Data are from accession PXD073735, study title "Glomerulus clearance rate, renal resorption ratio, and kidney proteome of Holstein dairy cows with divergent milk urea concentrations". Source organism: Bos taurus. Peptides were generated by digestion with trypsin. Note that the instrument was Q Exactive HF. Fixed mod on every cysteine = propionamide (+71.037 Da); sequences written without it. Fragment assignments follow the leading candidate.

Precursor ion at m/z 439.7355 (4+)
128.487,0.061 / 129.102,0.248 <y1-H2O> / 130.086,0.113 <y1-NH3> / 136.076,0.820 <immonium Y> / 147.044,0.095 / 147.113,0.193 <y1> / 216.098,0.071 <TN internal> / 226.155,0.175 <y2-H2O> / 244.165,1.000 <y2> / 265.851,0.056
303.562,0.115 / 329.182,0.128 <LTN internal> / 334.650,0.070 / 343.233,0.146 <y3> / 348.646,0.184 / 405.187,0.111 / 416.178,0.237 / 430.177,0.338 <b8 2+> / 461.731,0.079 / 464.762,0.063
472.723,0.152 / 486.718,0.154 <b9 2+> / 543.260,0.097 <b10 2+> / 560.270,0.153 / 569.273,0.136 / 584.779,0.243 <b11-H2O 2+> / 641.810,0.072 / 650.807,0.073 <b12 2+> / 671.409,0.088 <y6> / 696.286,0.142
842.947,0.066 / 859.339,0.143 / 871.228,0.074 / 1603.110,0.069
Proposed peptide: YGGHGYSHILTNIVPK
Estimated confidence: fairly confident
Modified residues: none | Explained intensity: 65% | Backbone bonds with an ion: 7 of 15 | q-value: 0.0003 | From protein: N-acetyltaurine hydrolase (PTER, A6QLJ8) | Organism: Bos taurus | Residues the ladder does not order: Y1-H8, T11-N12